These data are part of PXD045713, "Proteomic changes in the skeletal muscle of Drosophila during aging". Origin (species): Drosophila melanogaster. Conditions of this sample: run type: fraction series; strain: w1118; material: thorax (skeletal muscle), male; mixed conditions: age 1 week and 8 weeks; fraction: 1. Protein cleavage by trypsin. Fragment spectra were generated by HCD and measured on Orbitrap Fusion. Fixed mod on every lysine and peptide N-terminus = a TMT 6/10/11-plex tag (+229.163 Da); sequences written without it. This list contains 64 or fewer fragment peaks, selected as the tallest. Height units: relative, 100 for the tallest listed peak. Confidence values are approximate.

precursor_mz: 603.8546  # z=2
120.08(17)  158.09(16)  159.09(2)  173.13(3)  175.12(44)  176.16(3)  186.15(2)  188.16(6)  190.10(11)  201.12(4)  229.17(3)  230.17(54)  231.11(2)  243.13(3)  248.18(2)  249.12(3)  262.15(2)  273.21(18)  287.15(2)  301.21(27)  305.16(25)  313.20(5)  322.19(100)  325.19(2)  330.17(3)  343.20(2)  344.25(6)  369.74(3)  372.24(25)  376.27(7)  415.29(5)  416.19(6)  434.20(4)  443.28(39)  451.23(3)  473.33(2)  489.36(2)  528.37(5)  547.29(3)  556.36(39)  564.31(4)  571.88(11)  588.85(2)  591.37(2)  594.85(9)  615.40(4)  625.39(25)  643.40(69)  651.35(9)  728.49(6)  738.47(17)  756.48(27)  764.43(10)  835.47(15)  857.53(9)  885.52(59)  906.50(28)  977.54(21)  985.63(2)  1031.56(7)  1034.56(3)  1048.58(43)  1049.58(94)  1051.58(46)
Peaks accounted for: y1 +R (175.12), y2 +F (322.19), y3 +E (451.23), y4 +L (564.31), y5 +S (651.35), y6 +L (764.43), y7 +A (835.47), y8 +A (906.50), b1 +A (301.21), b2 +A (372.24), b3 +A (443.28), b4 +L (556.36), b5 +S (643.40), b6 +L (756.48), b7 +E (885.52), y1-NH3 (158.09), y2-NH3 (305.16), y3-NH3 (434.20), y4-NH3 (547.29), b5-H2O (625.39), b6-H2O (738.47), a1 (273.21), a2 (344.25), a3 (415.29), a4 (528.37), a5 (615.40), a6 (728.49), a7 (857.53), precursor-H2O^2 (594.85), internal LS-CO (173.13), internal LS (201.12), internal LE (243.13), internal SLE (330.17), internal AALS (343.20), immonium F (120.08), whole tag (230.17)
Ranking:
- AAALSLEFR, probability 0.99
Monoisotopic mass: 1205.6971 Da | Matched intensity: 71% | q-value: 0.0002 | Taxon: Drosophila melanogaster | Neutral mass: 1205.695 Da